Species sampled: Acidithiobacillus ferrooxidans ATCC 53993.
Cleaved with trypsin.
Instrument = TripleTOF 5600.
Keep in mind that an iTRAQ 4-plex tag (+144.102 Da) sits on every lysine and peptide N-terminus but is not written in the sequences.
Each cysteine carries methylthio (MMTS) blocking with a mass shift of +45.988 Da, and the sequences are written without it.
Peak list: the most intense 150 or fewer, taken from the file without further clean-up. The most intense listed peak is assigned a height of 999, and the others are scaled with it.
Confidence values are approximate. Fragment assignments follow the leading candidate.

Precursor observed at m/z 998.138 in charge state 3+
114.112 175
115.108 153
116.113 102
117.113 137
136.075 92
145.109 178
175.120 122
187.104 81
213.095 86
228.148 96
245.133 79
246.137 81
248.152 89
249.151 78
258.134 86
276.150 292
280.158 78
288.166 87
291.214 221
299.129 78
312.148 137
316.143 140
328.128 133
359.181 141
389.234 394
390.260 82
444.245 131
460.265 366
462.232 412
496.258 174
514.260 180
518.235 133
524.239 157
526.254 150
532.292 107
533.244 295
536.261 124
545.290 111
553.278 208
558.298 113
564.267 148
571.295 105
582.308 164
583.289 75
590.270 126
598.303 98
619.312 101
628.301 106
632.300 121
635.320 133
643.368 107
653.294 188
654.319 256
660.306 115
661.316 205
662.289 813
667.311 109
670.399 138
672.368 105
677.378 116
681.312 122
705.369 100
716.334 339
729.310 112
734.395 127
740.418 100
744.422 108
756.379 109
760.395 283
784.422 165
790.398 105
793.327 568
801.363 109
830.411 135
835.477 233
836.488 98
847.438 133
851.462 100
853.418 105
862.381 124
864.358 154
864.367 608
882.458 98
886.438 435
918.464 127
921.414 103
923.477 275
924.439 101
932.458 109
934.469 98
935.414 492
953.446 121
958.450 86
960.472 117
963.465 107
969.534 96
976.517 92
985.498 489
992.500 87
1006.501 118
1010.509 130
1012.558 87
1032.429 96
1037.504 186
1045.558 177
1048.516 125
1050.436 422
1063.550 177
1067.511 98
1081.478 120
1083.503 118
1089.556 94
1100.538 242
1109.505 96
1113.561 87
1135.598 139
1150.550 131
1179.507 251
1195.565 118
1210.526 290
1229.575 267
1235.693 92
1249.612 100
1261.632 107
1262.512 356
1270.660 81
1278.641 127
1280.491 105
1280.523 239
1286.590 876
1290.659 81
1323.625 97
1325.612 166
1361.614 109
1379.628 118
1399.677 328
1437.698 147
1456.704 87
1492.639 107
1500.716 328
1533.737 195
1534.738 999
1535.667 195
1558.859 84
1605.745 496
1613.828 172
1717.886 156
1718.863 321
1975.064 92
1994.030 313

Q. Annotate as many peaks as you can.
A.
- 175.120: y1 +R
- 496.258: y4 +GTY
- 553.278: y5 +G
- 716.334: y6 +Y
- 886.438: y8 +GL
- 985.498: y9 +V
- 1100.538: y10 +D
- 1229.575: y11 +E
- 1286.590: y12 +G
- 1399.677: y13 +L
- 1500.716: y14 +T
- 1613.828: y15 +L
- 1323.625: y25^2
- 533.244: b4
- 662.289: b5 +E
- 793.327: b6 +M
- 864.367: b7 +A
- 935.414: b8 +A
- 1050.436: b9 +D
- 1280.523: b11 +ET
- 1083.503: y10-NH3
- 963.465: y18-NH3^2
- 1032.429: b9-H2O
- 1262.512: b11-H2O
- 136.075: imm(Y)
- 145.109: whole tag
- 114.112: tag reporter
- 115.108: tag reporter
- 116.113: tag reporter
- 117.113: tag reporter

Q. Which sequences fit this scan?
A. AMDAEMAADETVLTLGEDVGLYGGTYR
Match probability: 99%

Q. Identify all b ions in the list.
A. b4, b5, b6, b7, b8, b9 and b11.

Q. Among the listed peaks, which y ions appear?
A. y1, y4, y5, y6, y8, y9, y10, y11, y12, y13, y14, y15 and y25.

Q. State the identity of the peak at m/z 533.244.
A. That's b4 at m/z 533.244, in other words the first 4 residues (AMDA), charge 1+.

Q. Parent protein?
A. Alpha-ketoacid dehydrogenase subunit beta (DN052_00380, A0A2W1K3X8), residues 13 to 39.